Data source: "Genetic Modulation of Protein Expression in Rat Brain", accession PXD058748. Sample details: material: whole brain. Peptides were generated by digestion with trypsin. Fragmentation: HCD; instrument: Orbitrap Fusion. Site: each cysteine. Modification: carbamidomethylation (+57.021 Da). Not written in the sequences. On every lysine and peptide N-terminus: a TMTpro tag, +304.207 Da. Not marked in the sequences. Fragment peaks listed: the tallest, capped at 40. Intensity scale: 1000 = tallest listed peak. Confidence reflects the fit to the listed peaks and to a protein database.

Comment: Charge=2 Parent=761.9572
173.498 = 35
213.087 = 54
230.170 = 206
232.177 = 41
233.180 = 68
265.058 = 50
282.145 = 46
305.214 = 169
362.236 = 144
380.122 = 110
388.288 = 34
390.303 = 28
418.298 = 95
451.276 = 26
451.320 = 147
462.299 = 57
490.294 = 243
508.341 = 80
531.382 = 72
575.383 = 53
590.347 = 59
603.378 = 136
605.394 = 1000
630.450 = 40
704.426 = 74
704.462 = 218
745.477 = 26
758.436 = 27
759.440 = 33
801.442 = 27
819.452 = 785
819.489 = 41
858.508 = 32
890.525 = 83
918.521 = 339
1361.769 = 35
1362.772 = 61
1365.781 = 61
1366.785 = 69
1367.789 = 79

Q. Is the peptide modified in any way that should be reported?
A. The answer is no.

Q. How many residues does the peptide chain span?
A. The peptide has 9 residues.

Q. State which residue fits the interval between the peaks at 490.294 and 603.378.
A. With a residue mass of 113.084, leucine or isoleucine (L/I) matches the gap of 113.084.

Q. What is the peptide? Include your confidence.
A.
- GQLTDVPGK - 99%

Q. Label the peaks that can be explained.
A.
m/z 605.394: y3
m/z 819.452: b5
m/z 918.521: b6
m/z 490.294: b2
m/z 704.462: y4
m/z 305.214: cleaved tag
m/z 451.320: y1
m/z 362.236: b1
m/z 603.378: b3
m/z 890.525: a6
m/z 508.341: y2
m/z 704.426: b4
m/z 462.299: a2
m/z 575.383: a3
m/z 819.489: y5
m/z 801.442: b5-H2O

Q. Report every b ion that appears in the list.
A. b1, b2, b3, b4, b5 and b6.

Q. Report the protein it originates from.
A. Lysophospholipid acyltransferase 5 (Lpcat3, Q5FVN0), residues 214 to 222.